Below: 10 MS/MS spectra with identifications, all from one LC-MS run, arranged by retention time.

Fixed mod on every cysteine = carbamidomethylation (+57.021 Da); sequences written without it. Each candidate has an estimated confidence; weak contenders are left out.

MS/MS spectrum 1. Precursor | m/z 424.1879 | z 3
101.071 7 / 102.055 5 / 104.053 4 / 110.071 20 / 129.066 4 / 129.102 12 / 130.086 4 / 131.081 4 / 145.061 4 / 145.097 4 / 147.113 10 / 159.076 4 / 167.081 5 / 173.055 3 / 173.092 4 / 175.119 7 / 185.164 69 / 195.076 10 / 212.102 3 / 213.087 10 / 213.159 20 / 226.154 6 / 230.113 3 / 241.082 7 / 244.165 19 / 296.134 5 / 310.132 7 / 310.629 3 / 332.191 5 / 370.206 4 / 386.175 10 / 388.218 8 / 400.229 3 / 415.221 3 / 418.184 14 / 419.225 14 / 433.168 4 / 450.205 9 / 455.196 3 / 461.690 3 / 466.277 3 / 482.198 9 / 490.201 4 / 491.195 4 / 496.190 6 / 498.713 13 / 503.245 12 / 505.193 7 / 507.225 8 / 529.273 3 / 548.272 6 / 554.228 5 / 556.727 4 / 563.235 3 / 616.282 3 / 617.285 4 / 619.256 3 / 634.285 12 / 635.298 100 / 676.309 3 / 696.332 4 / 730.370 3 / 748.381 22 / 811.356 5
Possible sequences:
- QENGAHMN[Deamidated]GSPK, 0.99
Modified residues: deamidation on N8
Observed mass: 1269.542 Da
Annotation: 110.071 is imm(H), 244.165 is y(2), 418.184 is prec-H2O 3+, 498.713 is y(10)-NH3 2+, 129.102 is y(1)-H2O, 503.245 is y(5), 634.285 is y(6), 386.175 is y(7) 2+, 147.113 is y(1), 450.205 is y(9) 2+, 482.198 is b(5)-H2O, 388.218 is y(4), 507.225 is y(10) 2+, 101.071 is a(1), 241.082 is b(2)-NH3, 505.193 is b(10)-H2O 2+, 310.132 is b(6)-H2O 2+, 226.154 is y(2)-H2O, 102.055 is imm(E), 104.053 is imm(M), 130.086 is y(1)-NH3, 433.168 is b(8)-H2O 2+, 370.206 is y(4)-H2O, 563.235 is y(11)-NH3 2+, 230.113 is a(2), 619.256 is b(6)-H2O

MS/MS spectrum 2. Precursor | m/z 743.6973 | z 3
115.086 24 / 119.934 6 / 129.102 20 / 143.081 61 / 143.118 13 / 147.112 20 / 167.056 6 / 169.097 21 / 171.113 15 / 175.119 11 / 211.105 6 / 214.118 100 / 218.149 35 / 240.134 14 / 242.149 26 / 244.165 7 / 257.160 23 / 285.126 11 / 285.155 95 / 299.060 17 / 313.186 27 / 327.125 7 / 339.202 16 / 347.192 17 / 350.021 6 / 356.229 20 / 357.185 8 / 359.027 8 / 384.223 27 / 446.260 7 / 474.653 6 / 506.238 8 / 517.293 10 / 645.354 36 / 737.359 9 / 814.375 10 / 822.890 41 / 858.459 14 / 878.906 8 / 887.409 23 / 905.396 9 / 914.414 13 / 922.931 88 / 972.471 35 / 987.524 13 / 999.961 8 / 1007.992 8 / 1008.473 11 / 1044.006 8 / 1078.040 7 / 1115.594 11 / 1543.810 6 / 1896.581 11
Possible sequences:
- AAAAVAEGNDNEKENVGAAVEAK as its M+1 isotope, 0.99
Modified residues: none
Observed mass: 2228.070 Da (M+1 peak)
Annotation: 214.118 is b(3), 285.155 is b(4), 922.931 is y(18) 2+, 143.081 is b(2), 822.890 is y(16) 2+, 645.354 is y(7), 972.471 is y(19) 2+, 218.149 is y(2), 384.223 is b(5), 313.186 is int AAAV, 242.149 is int AAV, 115.086 is a(2), 257.160 is a(4), 887.409 is y(17) 2+, 356.229 is a(5), 129.102 is y(1)-H2O, 147.112 is y(1), 347.192 is y(3), 171.113 is int AV, 858.459 is y(9), 914.414 is y(18)-NH3 2+, 143.118 is int AV-CO, 1115.594 is y(11), 517.293 is y(5), 814.375 is y(16)-NH3 2+, 737.359 is y(14) 2+, 1007.992 is y(20) 2+, 878.906 is y(17)-NH3 2+, 446.260 is y(4)

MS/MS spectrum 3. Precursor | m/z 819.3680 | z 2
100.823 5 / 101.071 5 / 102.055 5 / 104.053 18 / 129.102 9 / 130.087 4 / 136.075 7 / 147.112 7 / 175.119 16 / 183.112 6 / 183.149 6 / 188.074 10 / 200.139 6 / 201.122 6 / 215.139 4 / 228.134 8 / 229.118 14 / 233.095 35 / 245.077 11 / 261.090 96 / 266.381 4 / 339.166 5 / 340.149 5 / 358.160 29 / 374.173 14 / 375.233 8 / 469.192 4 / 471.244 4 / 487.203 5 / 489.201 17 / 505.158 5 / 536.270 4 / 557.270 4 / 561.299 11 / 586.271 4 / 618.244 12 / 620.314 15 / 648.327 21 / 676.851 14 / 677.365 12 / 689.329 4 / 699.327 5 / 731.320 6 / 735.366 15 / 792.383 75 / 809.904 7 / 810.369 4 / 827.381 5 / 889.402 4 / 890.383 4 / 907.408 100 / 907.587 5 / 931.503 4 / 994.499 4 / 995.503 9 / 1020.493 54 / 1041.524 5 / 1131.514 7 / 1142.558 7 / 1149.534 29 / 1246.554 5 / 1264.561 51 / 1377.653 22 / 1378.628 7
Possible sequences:
- MELDELN[Deamidated]GSSGETVR, 0.99
Modified residues: deamidation on N7
Observed mass: 1636.721 Da
Annotation: 907.408 is y(9), 261.090 is b(2), 792.383 is y(8), 1020.493 is y(10), 1264.561 is y(12), 233.095 is a(2), 1149.534 is y(11), 358.160 is int ELD, 1377.653 is y(13), 648.327 is y(6), 104.053 is imm(M), 489.201 is b(4), 175.119 is y(1), 735.366 is y(7), 229.118 is int LD, 374.173 is b(3), 618.244 is b(5), 245.077 is int DE, 561.299 is y(5), 375.233 is y(3), 1131.514 is y(11)-H2O, 183.112 is int TV-H2O, 201.122 is int TV, 731.320 is b(6), 340.149 is int ELD-H2O, 1246.554 is y(12)-H2O, 487.203 is int ELDE, 102.055 is imm(E), 810.369 is prec-H2O 2+, 889.402 is y(9)-H2O, 471.244 is int LDEL, 689.329 is y(13) 2+, 890.383 is y(9)-NH3

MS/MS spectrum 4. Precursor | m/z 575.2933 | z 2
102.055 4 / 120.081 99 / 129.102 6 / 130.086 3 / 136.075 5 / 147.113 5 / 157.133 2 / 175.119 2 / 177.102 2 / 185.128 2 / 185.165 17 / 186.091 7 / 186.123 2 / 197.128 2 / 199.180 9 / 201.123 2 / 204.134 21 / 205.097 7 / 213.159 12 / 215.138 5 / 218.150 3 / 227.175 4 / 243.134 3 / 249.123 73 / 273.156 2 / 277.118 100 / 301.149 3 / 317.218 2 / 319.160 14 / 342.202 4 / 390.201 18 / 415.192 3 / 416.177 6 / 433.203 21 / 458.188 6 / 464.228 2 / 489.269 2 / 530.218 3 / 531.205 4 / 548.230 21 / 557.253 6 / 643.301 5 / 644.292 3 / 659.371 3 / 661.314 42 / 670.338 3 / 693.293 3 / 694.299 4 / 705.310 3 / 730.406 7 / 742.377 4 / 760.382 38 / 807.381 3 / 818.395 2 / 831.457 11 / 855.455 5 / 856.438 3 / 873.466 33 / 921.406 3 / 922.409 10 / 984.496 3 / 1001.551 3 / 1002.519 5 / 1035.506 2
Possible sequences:
- FEIVLDNN[Deamidated]GK, 0.99
Modified residues: deamidation on N8
Observed mass: 1148.572 Da
Annotation: 277.118 is b(2), 120.081 is imm(F), 249.123 is a(2), 661.314 is y(6), 760.382 is y(7), 873.466 is y(8), 433.203 is y(4), 548.230 is y(5), 204.134 is y(2), 390.201 is b(3), 185.165 is int IV-CO, 319.160 is y(3), 213.159 is int IV, 129.102 is y(1)-H2O, 458.188 is int LDNN[Deamidated], 416.177 is y(4)-NH3, 147.113 is y(1), 215.138 is int EI-CO, 643.301 is y(6)-H2O, 855.455 is y(8)-H2O, 342.202 is int EIV, 742.377 is y(7)-H2O, 531.205 is y(5)-NH3, 102.055 is imm(E), 530.218 is y(5)-H2O, 644.292 is y(6)-NH3, 243.134 is int EI, 984.496 is y(9)-H2O, 856.438 is y(8)-NH3, 130.086 is y(1)-NH3, 415.192 is y(4)-H2O, 301.149 is y(3)-H2O, 186.123 is y(2)-H2O, 489.269 is b(4)

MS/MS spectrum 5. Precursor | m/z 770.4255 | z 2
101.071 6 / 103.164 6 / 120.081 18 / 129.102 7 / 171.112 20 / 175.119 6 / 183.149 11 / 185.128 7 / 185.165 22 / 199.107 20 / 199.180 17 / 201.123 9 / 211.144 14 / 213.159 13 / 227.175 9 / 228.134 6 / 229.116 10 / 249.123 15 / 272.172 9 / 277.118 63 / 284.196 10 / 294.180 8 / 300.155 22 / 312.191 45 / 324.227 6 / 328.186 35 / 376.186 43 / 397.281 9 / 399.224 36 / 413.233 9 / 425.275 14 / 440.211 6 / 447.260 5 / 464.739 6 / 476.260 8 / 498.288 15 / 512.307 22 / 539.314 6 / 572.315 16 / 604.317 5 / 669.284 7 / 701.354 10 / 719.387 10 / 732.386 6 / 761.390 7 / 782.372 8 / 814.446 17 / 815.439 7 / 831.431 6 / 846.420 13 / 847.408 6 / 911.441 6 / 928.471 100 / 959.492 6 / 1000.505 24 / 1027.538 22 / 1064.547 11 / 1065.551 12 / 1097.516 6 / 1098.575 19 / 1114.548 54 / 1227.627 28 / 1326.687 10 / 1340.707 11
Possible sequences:
- IVDLAVPAQEENIK as its M+1 isotope, 0.90
Modified residues: none
Observed mass: 1538.836 Da (M+1 peak)
Annotation: 928.471 is y(8), 399.224 is int VDLA, 328.186 is b(3), 185.165 is a(2), 1027.538 is y(9), 512.307 is b(5), 300.155 is int DLA, 1098.575 is y(10), 213.159 is b(2), 284.196 is int LAV, 1326.687 is y(12), 669.284 is int PAQEEN, 129.102 is y(1)-H2O, 911.441 is y(8)-NH3, 101.071 is imm(Q), 464.739 is y(8) 2+

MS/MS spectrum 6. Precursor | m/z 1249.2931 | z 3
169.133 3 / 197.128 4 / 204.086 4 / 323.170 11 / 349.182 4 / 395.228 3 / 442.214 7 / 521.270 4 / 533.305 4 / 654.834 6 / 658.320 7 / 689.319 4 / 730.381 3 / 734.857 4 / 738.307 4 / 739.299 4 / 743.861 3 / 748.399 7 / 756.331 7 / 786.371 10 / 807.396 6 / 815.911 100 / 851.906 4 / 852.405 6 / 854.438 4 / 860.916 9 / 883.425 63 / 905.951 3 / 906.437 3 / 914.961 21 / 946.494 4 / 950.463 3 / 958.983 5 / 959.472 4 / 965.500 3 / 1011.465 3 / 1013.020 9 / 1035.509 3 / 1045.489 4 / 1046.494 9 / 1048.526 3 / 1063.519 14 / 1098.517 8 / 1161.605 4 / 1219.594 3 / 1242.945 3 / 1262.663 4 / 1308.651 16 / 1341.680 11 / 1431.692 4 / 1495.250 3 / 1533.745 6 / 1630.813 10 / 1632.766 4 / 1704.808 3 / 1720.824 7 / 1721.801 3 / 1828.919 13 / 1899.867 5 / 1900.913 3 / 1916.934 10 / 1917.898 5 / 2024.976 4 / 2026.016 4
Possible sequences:
- QSNTSHTPPLPPQTYAPVPTPPQPISQPPPNESSR as its M+1 isotope, 0.90
Modified residues: none
Observed mass: 3744.857 Da (M+1 peak)
Annotation: 815.911 is y(15) 2+, 883.425 is y(8), 914.961 is y(17) 2+, 1308.651 is y(12), 1063.519 is b(10), 1828.919 is y(17), 323.170 is int PPQ, 1341.680 is y(25) 2+, 1630.813 is y(15), 786.371 is y(7), 1916.934 is b(18), 1013.020 is y(19) 2+, 860.916 is b(16) 2+, 1046.494 is b(10)-NH3, 1098.517 is y(10), 756.331 is b(7), 442.214 is y(8) 2+, 658.320 is int PPQTYA, 1720.824 is b(16), 852.405 is b(16)-NH3 2+, 807.396 is y(15)-NH3 2+, 654.834 is y(12) 2+, 1533.745 is y(14), 958.983 is b(18) 2+, 851.906 is b(16)-H2O 2+, 521.270 is int PTPPQ, 533.305 is int PLPPQ, 1632.766 is b(15)-NH3, 734.857 is b(14)-H2O 2+, 689.319 is y(6), 739.299 is b(7)-NH3, 349.182 is y(3), 738.307 is b(7)-H2O, 197.128 is int PV, 1045.489 is b(10)-H2O, 950.463 is b(18)-NH3 2+, 1048.526 is y(20) 2+, 906.437 is y(17)-NH3 2+, 905.951 is y(17)-H2O 2+, 395.228 is int PVPT, 169.133 is int PV-CO, 1242.945 is prec-H2O 3+, 743.861 is b(14) 2+, 1495.250 is y(28) 2+

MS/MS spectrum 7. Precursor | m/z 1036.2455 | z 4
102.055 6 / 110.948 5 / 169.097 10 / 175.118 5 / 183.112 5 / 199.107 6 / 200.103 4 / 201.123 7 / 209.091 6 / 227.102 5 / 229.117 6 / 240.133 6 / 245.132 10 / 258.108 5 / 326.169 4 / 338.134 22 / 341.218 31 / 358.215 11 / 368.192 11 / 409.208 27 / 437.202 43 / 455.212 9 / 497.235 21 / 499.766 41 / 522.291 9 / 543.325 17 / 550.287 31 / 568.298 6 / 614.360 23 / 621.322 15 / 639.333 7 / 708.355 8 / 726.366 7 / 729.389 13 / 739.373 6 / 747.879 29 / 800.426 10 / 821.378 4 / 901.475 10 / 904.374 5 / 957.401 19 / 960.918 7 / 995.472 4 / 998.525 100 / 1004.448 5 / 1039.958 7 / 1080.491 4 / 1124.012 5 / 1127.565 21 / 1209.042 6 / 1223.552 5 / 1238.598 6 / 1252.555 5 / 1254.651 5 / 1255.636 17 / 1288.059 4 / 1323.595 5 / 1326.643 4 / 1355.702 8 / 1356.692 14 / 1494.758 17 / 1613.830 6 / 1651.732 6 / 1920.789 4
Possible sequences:
- EPEVIASPATPDEQHDEKDTDDILPAAQEPTADAPALSR as its M+2 isotope, 0.90
Modified residues: none
Observed mass: 4140.953 Da (M+2 peak)
Annotation: 998.525 is y(10), 437.202 is b(4)-H2O, 499.766 is y(10) 2+, 550.287 is b(5)-H2O, 747.879 is y(15) 2+, 614.360 is y(6), 338.134 is b(3)-H2O, 497.235 is int PAAQE, 1127.565 is y(11), 543.325 is y(5), 1494.758 is y(15), 1255.636 is y(12), 621.322 is b(6)-H2O, 729.389 is y(7), 368.192 is int PAAQ, 800.426 is y(8), 901.475 is y(9), 169.097 is int PA, 455.212 is b(4), 708.355 is b(7)-H2O, 201.123 is int LS, 639.333 is b(6), 726.366 is b(7), 739.373 is y(15)-NH3 2+, 229.117 is int EV, 240.133 is int PAA, 568.298 is b(5), 1238.598 is y(12)-NH3, 209.091 is b(2)-H2O, 102.055 is a(1), 199.107 is a(2), 183.112 is int LS-H2O, 258.108 is int EQ, 1323.595 is b(24) 2+, 175.118 is y(1), 227.102 is b(2), 326.169 is int PEV, 1080.491 is b(30) 3+, 200.103 is int AQ

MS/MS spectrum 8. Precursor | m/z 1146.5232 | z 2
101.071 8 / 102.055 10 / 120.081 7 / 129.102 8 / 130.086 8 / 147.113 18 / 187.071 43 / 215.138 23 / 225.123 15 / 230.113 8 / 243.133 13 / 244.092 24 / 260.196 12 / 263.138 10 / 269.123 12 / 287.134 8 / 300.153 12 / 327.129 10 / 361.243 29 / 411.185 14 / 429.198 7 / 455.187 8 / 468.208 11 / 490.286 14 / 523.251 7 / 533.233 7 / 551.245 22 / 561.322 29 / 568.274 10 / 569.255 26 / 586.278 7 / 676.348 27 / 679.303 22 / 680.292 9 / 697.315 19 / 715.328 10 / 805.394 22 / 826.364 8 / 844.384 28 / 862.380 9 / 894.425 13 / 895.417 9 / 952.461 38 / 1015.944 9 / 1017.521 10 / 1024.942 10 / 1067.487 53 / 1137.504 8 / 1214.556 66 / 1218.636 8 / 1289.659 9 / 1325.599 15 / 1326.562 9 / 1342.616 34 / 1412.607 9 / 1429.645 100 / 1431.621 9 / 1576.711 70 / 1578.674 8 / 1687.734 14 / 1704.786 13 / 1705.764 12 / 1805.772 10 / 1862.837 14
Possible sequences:
- ELGEGTQFSQFDFEDAETLK as its M+1 isotope, 0.99
Modified residues: none
Observed mass: 2291.032 Da (M+1 peak)
Annotation: 1429.645 is y(12), 1576.711 is y(13), 1214.556 is y(10), 1067.487 is y(9), 187.071 is int GE, 952.461 is y(8), 1342.616 is y(11), 361.243 is y(3), 561.322 is y(5), 844.384 is b(8)-H2O, 676.348 is y(6), 569.255 is b(6)-H2O, 244.092 is int GEG, 215.138 is a(2), 805.394 is y(7), 697.315 is b(7)-H2O, 147.113 is y(1), 1325.599 is y(11)-NH3, 225.123 is b(2)-H2O, 490.286 is y(4), 411.185 is b(4)-H2O, 1862.837 is y(16), 1687.734 is y(14)-NH3, 243.133 is b(2), 1704.786 is y(14), 260.196 is y(2), 300.153 is b(3), 269.123 is int GTQ-H2O, 468.208 is b(5)-H2O, 715.328 is b(7), 102.055 is a(1), 1024.942 is y(18) 2+, 1412.607 is y(12)-NH3, 862.380 is b(8), 1015.944 is y(18)-H2O 2+, 130.086 is y(1)-NH3, 230.113 is int TQ, 287.134 is int GTQ, 1137.504 is prec-NH3 2+, 129.102 is y(1)-H2O, 101.071 is imm(Q), 120.081 is imm(F), 429.198 is b(4)

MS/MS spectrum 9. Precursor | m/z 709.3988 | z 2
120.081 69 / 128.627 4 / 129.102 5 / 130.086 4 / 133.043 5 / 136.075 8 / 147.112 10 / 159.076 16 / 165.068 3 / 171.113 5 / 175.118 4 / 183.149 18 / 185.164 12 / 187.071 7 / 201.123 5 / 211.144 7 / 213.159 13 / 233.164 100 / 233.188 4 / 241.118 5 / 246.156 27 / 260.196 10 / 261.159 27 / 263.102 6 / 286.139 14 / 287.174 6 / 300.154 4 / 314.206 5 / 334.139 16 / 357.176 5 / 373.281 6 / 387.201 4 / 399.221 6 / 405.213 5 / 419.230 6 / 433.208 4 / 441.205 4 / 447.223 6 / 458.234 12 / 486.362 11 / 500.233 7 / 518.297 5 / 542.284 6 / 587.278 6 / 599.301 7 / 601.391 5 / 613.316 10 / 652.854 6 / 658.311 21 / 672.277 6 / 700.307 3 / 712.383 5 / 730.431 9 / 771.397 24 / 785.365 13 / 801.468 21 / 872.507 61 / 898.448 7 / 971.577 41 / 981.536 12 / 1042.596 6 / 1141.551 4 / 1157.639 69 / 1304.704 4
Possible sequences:
- LFN[Deamidated]AVAAEDLIIK, 0.99
Modified residues: deamidation on N3
Observed mass: 1416.783 Da
Annotation: 233.164 is a(2), 1157.639 is y(11), 120.081 is imm(F), 872.507 is y(8), 971.577 is y(9), 261.159 is b(2), 801.468 is y(7), 159.076 is int N[Deamidated]A-CO, 334.139 is int FN[Deamidated]A, 286.139 is int N[Deamidated]AV, 486.362 is y(4), 147.112 is y(1), 260.196 is y(2), 730.431 is y(6), 187.071 is int N[Deamidated]A, 263.102 is int FN[Deamidated], 373.281 is y(3), 447.223 is b(4), 419.230 is a(4), 652.854 is y(12) 2+, 171.113 is int AV, 129.102 is y(1)-H2O, 357.176 is int N[Deamidated]AVA, 601.391 is y(5), 130.086 is y(1)-NH3, 433.208 is int FN[Deamidated]AV, 1304.704 is y(12)

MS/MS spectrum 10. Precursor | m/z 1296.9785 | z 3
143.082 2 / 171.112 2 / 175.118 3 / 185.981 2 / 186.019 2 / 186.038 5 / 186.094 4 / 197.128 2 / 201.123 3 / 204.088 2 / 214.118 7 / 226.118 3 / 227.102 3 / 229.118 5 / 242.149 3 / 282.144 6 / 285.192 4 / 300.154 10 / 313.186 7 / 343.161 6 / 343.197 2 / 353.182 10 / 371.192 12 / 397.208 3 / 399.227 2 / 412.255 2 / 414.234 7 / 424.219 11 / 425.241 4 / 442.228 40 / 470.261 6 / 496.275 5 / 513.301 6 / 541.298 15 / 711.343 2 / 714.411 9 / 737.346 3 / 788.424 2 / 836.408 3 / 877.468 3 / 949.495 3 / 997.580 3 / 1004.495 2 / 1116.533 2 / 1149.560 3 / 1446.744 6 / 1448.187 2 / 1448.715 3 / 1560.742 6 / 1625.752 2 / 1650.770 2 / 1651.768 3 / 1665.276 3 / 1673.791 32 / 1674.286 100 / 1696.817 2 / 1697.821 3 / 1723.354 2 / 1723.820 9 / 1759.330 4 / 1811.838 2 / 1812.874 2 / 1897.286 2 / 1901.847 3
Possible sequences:
- EVAAAVPEPEAAAAVIAEEEKDSYPEELTYPTELVR as its M+2 isotope, 0.90
Modified residues: none
Observed mass: 3887.914 Da (M+2 peak)
Annotation: 1674.286 is y(30) 2+ isotope, 442.228 is b(5), 1673.791 is y(30) 2+, 541.298 is b(6), 371.192 is b(4), 424.219 is b(5)-H2O, 300.154 is b(3), 353.182 is b(4)-H2O, 714.411 is y(6), 313.186 is int VAAA, 414.234 is a(5), 214.118 is int AAA, 1446.744 is y(12), 282.144 is b(3)-H2O, 513.301 is a(6), 343.161 is int EAAA, 1560.742 is y(28) 2+, 229.118 is b(2), 227.102 is int PE, 1665.276 is y(30)-NH3 2+, 877.468 is y(7), 175.118 is y(1), 201.123 is a(2), 397.208 is int AVPE, 242.149 is int VAA, 1697.821 is y(14) isotope, 171.112 is int VA, 143.082 is int AA, 1696.817 is y(14), 343.197 is a(4), 1811.838 is y(15), 197.128 is int VP, 1723.354 is y(31) 2+

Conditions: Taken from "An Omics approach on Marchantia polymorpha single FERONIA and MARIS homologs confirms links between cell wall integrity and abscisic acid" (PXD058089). Source organism: Marchantia polymorpha. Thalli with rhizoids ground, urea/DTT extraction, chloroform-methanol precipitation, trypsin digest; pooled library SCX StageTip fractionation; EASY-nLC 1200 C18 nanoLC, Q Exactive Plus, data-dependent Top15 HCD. Sample details: run type: fraction series; material: thallus with rhizoids; pooled conditions: Tak-1, Tak-2, Mpfer-1, Mpmri-1; extract: strong cation exchange fractionation; fraction: SCX fraction 5. Digestion protease: trypsin. The mass spectrometer used was Q Exactive Plus, with HCD as the fragmentation method.